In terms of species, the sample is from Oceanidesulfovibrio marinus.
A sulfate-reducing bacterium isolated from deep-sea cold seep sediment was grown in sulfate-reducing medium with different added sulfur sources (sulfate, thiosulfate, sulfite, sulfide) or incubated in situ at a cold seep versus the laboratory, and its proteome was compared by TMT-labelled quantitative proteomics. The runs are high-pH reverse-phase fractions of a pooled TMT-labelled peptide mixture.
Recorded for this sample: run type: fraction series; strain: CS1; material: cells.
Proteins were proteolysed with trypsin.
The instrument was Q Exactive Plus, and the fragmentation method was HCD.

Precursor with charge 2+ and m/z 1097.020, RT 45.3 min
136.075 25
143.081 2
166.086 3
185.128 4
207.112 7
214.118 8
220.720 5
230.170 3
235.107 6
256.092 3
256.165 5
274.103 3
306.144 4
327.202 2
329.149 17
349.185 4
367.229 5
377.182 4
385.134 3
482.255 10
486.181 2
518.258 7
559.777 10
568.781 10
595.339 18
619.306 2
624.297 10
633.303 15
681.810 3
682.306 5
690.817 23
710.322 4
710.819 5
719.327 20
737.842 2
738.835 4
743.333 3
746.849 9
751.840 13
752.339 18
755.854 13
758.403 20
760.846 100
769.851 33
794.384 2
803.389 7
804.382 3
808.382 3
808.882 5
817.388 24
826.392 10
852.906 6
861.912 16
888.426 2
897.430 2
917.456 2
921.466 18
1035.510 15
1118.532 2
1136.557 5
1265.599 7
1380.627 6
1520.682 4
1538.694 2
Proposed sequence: (+229.16)-HDIYYNTEDGTLAAAYF, almost certain, 99%
Modified residues: a TMT 6/10/11-plex tag on the N-terminus
Elemental formula: C98[13C]4H142N21[15N]O32
Theoretical neutral mass: 2192.0265 Da
Matched intensity: 79%
Cleavages seen: 16 of 16
Source protein: Adenylate kinase (adk, A0A6P1ZIH6)
Taxon: Oceanidesulfovibrio marinus
Precursor neutral mass: 2192.025 Da
Cleavage: one end was not made by the enzyme
Order not shown by the fragments: none
Peak annotations: 166.086 = y1 | 329.149 = y2 | 367.229 = b1 | 482.255 = b2 | 595.339 = b3 | 758.403 = b4 | 921.466 = b5 | 1035.510 = b6 | 1136.557 = b7 | 1265.599 = b8 | 633.303 = b8^2 | 1380.627 = b9 | 690.817 = b9^2 | 719.327 = b10^2 | 1538.694 = b11 | 769.851 = b11^2 | 826.392 = b12^2 | 861.912 = b13^2 | 897.430 = b14^2 | 624.297 = b8-H2O^2 | 681.810 = b9-H2O^2 | 682.306 = b9-NH3^2 | 710.322 = b10-H2O^2 | 710.819 = b10-NH3^2 | 1520.682 = b11-H2O | 760.846 = b11-H2O^2 | 817.388 = b12-H2O^2 | 852.906 = b13-H2O^2 | 888.426 = b14-H2O^2 | 143.081 = int. AA | 185.128 = int. LA | 207.112 = int. AY-CO | 214.118 = int. AAA | 235.107 = int. AY | 256.092 = int. DGT-H2O | 256.165 = int. LAA | 274.103 = int. DGT | 306.144 = int. AAY | 327.202 = int. LAAA | 377.182 = int. AAAY | 136.075 = Y immonium | 230.170 = tag ion